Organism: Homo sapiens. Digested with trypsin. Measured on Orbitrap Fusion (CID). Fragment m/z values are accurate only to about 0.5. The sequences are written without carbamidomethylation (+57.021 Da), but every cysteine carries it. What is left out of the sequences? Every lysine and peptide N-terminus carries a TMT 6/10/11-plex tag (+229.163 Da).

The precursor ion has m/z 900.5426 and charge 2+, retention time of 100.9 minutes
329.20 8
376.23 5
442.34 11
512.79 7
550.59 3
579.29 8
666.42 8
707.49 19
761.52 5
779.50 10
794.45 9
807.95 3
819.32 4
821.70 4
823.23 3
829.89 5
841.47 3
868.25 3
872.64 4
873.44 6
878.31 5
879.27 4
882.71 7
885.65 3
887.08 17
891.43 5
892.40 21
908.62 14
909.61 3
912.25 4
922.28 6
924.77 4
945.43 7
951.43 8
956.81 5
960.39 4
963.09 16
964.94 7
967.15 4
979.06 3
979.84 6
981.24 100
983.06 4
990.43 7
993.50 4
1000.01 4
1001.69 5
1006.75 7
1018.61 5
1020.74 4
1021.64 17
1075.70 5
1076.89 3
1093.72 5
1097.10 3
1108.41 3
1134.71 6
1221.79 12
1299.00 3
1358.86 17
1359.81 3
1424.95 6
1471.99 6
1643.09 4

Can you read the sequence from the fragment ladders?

The precursor m/z of 900.5426 at charge 2+ translates to a neutral mass of 1799.071 Da.

y series read C-terminus first; origin at water plus a proton (19.018):
y1 376.23: +357.21 = K(+229.16)
y 707.49: +331.26 = residues left unassigned
y 794.45: +86.96 = S
y 908.62: +114.17 = N
y 1021.64: +113.02 = L/I
y 1134.71: +113.07 = L/I
y 1221.79: +87.08 = S
y 1358.86: +137.07 = H
y 1471.99: +113.13 = L/I
From the end of the y ladder to the whole peptide (MH+): 328.09 = V with the terminal +229.16

b series, read from the N-terminus, beginning at a proton (1.007):
b1 329.20: +328.19 = V with the terminal +229.16
b2 442.34: +113.14 = L/I
b3 579.29: +136.95 = H
b4 666.42: +87.13 = S
b5 779.50: +113.08 = L/I
b7 1006.75: +227.25 = perhaps A + R, or L/I + N, or Q + V (order unknown)
b8 1093.72: +86.97 = S
b 1424.95: +331.23 = residues left unassigned
Step from the last b ion to MH+ less water: 357.12 = K(+229.16)

These singly charged ions give only part of the sequence: VLHSLLNS(331.23 Da)K. L stands for leucine or isoleucine, which have the same mass.

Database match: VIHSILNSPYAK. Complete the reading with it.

331.23: PYA, 331.153 by calculation
Total: 1799.071 Da calculated, 1799.071 Da from the precursor.

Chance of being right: 0.99
Ions assigned:
329.20 → b1
376.23 → y1
442.34 → b2
579.29 → b3
666.42 → b4
707.49 → y4
761.52 → b5-H2O
779.50 → b5
794.45 → y5
908.62 → y6
909.61 → y6+i
1006.75 → b7
1021.64 → y7
1075.70 → b8-H2O
1076.89 → b8-H2O+i
1093.72 → b8
1134.71 → y8
1221.79 → y9
1358.86 → y10
1359.81 → y10+i
1424.95 → b11
1471.99 → y11